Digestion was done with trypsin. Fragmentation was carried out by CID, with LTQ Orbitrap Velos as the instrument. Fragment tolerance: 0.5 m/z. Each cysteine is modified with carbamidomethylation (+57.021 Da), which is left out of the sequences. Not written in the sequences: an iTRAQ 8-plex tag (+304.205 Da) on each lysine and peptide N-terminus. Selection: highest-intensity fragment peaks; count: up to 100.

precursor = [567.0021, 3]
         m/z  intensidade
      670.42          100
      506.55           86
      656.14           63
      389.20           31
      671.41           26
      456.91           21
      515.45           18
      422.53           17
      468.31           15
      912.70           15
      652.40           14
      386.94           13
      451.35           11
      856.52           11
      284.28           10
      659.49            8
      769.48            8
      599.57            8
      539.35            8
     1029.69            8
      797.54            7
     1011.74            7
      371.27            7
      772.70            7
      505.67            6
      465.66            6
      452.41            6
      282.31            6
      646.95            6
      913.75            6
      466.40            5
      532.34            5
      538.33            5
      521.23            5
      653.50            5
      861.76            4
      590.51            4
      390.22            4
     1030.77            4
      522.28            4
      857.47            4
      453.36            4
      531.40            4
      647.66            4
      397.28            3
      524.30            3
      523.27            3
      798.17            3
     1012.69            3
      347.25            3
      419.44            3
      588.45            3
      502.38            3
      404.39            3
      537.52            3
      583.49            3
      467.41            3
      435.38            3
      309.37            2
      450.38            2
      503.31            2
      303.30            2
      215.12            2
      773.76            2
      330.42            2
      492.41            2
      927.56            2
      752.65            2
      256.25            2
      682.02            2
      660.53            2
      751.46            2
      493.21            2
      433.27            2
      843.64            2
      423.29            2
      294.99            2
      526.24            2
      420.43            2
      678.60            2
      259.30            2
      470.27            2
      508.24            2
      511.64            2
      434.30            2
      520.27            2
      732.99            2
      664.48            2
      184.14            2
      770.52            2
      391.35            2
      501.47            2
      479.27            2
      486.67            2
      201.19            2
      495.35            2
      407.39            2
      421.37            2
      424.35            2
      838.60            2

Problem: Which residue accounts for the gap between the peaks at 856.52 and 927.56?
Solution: For a gap of 71.04, the match is alanine (A), with residue mass 71.04.

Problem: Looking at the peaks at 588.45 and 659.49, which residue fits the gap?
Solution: The residue matching the gap of 71.04 is alanine (A), residue mass 71.04.

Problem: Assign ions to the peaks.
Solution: y7 670.42, b8-H2O++ 506.55, b11++ 656.14, y4 389.20, y7 M+1 671.41, b7-H2O++ 456.91, b8++ 515.45, b6++ 422.53, b7-H2O 912.70, y7-H2O 652.40, b5++ 386.94, y9 856.52, b4 659.49, y8 769.48, b10++ 599.57, b8 1029.69, b14++ 797.54, b8-H2O 1011.74, y4-H2O 371.27, b5 772.70, b7-H2O M+1 913.75, y7-H2O M+1 653.50, y4 M+1 390.22, b8 M+1 1030.77, y9 M+1 857.47, b8-H2O M+1 1012.69, b3 588.45, y5 502.38, b5 M+1 773.76, y10 927.56, b4 M+1 660.53, b6 843.64, y8 M+1 770.52

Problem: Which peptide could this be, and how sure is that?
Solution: LVAALASVPALPGES
Reliability: 99%